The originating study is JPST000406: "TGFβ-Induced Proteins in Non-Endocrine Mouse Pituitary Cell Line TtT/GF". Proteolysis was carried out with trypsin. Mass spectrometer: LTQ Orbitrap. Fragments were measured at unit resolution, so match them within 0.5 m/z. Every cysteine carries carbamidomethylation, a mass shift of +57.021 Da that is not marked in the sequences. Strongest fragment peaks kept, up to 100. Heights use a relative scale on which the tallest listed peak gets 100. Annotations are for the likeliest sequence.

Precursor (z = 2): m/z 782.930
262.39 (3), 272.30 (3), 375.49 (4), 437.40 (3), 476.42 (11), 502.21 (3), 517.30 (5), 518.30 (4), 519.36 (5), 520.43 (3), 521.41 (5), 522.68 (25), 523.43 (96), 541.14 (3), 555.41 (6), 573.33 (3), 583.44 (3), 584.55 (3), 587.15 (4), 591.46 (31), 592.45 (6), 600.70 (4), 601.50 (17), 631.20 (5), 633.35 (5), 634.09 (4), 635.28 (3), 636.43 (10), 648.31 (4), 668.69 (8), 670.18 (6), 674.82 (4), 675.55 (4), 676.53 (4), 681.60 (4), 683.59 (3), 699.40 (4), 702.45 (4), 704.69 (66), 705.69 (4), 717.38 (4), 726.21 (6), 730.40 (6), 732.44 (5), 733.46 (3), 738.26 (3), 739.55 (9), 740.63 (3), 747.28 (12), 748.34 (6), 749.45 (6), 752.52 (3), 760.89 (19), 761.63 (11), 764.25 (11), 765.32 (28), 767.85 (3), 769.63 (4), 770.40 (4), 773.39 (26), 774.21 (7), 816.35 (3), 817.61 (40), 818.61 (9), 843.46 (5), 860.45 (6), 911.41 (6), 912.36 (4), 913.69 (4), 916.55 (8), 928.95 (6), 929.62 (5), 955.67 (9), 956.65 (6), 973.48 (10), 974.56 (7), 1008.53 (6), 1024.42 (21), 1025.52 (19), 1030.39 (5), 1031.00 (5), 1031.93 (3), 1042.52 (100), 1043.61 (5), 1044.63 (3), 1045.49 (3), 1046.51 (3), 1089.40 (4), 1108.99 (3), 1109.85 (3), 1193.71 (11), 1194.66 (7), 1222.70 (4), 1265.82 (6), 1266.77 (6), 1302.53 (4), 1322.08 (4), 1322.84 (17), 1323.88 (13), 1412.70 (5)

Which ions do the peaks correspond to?
y4 523.43
y5 636.43
y10 1222.70
b7 816.35
b8 929.62
b9 1042.52
b12 1412.70
y6-NH3 732.44
b8-H2O 911.41
b9-H2O 1024.42
y6-NH3 13C 733.46
b9 13C 1043.61

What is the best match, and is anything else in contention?
ENVIMTQILPCIK[Label:13C(6)]
Assignment confidence: fairly high
Competing matches: IQEYNVLLDTLSR via the M+1 peak - very low
More than one peptide fits the precursor and some of the fragments.

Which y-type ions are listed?
y4, y5 and y10.